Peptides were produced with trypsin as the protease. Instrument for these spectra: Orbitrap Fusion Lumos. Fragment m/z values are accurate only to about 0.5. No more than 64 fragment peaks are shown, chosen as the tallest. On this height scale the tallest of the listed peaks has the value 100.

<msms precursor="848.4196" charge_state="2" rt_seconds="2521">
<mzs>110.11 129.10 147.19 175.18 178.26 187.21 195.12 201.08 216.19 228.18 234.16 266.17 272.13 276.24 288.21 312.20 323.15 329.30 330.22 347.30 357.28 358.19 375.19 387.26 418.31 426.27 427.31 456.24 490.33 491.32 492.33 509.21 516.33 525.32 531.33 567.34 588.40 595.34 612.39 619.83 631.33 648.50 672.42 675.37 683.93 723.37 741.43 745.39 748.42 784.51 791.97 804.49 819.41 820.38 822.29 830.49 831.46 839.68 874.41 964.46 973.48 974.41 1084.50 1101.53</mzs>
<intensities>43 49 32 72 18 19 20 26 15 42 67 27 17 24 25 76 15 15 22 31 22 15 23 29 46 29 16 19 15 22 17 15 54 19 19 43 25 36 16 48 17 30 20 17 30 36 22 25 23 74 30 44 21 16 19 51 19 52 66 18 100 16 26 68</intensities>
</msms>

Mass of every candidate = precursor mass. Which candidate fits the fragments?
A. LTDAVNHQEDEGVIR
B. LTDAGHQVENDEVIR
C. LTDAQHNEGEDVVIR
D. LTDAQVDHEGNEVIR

Answer: B

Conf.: 0.99
Peak identities: imm(H) at 110.11, y1 at 175.18, a2 at 187.21, y2 at 288.21, b3-18 at 312.20, b3 at 330.22, y3 at 387.26, y4 at 516.33, a6 at 567.34, b6 at 595.34, y10^2+ at 619.83, y5 at 631.33, y11^2+ at 648.50, y12^2+ at 683.93, b7 at 723.37, y13^2+ at 741.43, y6 at 745.39, y14^2+ at 791.97, b8 at 822.29, parent-18^2+ at 839.68, y7 at 874.41, y8 at 973.48, y8 M+1 at 974.41, y9-17 at 1084.50, y9 at 1101.53